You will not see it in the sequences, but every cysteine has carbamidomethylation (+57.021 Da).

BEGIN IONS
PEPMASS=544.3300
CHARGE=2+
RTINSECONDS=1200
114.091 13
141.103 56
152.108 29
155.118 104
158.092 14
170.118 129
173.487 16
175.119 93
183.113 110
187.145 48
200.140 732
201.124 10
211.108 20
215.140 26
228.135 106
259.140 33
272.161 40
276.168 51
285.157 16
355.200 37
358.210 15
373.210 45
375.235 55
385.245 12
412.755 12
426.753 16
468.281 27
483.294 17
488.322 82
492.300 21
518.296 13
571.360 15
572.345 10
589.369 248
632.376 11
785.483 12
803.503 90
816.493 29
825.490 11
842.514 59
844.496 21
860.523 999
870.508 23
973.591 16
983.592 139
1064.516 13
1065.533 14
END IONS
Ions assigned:
175.119: y1 +R
276.168: y2 +T
375.235: y3 +V
488.322: y4 +L
589.369: y5 +T
803.503: y6 +K(hib)
860.523: y7 +G
228.135: b2 +NI
285.157: b3 +G
158.092: y1-NH3
259.140: y2-NH3
358.210: y3-NH3
571.360: y5-H2O
572.345: y5-NH3
785.483: y6-H2O
842.514: y7-H2O
211.108: b2-NH3
200.140: a2
183.113: int. VT-H2O
187.145: int. TL-CO
201.124: int. VT
215.140: int. TL
272.161: int. GK(hib)
355.200: int. GK(hib)T-H2O
373.210: int. GK(hib)T
385.245: int. IGK(hib)
Putative peptide: NIGK(hib)TLVTR (0.90)
Modifications: hydroxyisobutyrylation on K4; Calculated mass: 1086.6397 Da; Error: +5.3 ppm; Intensity explained: 80%; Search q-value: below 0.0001

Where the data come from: Derived from Mus musculus. Brain tissue lysed in 8 M urea, reduced, alkylated, trypsin digested; lactylpeptides enriched with pan anti-lactyllysine antibody beads; nanoLC (EASY-nLC 1000, 15 cm C18) on Q Exactive Plus, DDA top 12. Digestion enzyme: trypsin. The fragmentation method was HCD, and the measurements were made on Q Exactive Plus.